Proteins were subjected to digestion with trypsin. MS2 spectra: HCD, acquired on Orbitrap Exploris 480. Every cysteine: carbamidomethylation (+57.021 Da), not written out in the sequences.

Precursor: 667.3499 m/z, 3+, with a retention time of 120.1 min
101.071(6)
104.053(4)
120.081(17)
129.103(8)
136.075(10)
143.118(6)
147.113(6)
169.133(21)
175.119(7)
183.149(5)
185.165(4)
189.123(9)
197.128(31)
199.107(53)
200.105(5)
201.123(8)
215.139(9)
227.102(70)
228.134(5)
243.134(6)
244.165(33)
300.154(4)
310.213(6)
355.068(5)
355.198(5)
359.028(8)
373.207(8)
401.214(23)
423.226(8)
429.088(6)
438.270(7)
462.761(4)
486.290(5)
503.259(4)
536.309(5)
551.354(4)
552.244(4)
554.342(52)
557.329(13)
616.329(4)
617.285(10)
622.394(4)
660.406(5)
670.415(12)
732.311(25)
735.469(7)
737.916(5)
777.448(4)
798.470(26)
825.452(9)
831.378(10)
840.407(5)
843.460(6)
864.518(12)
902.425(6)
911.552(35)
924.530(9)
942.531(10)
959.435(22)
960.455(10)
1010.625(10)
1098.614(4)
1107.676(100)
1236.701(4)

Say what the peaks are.
175.119  y1 +R
401.214  y3 +PE
617.285  y5 +TD
732.311  y6 +D
831.378  y7 +V
902.425  y8 +A
959.435  y9 +G
843.460  b8
942.531  b9 +V
1098.614  b11 +VG
825.452  b8-H2O
924.530  b9-H2O
120.081  imm F

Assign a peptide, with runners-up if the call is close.
FPLIDGVTVVGAVDTDPER
How sure: 99%

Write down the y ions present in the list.
y1, y3, y5, y6, y7, y8 and y9.

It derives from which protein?
GFO/IDH/MocA family oxidoreductase (RL3685, Q1MD05, Rhizobium johnstonii), residues 19 to 37; the same sequence is also encoded elsewhere (other genes: 6).

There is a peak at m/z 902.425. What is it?
The m/z 902.425 peak is y8, meaning the last 8 residues (AVDTDPER), charge 1+.